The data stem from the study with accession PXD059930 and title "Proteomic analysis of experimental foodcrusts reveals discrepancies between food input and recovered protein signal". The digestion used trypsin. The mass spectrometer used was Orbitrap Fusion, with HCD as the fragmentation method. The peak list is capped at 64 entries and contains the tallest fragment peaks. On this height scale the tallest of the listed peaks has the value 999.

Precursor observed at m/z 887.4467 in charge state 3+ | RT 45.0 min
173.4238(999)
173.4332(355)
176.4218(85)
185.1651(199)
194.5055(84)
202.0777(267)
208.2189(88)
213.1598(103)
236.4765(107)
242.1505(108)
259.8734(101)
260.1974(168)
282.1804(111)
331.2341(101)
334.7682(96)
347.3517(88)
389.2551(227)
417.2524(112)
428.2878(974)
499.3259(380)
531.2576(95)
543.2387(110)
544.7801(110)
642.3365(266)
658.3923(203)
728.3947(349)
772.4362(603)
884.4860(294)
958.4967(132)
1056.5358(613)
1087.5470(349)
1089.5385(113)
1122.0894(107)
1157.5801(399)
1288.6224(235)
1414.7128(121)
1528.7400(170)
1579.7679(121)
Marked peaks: y2 260.1974, y3 331.2341, y4 428.2878, y5 499.3259, y7 728.3947, y9 884.4860, y11 1056.5358, y12 1157.5801, y13 1288.6224, b2 213.1598, b4 417.2524, b6 658.3923, b9 958.4967, b10 1087.5470, a2 185.1651, a4 389.2551, internal-LQ 242.1505, internal-PAL 282.1804
What it could be:
  IVGFLQGQDEITAMTGDGVNDAPALK (0.99)
Modifications: none
Molecular formula: C115H186N30O40S
Calculated monoisotopic mass: 2659.3163 Da
Error: +0.7 ppm
Intensity explained: 55%
Cleavages seen: 14 of 25
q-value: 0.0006
Protein: Calcium-transporting ATPase (atp2a1l, A0A1S3NFL1)
Location: 685-710
Taxon: Salmo salar
Observed mass: 2659.318 Da
Order taken from the database: I1-V2, G3-F4, L5-Q6, G7-D9, I11-A13, G16-D17, G18-V19, N20-D21, L25-K26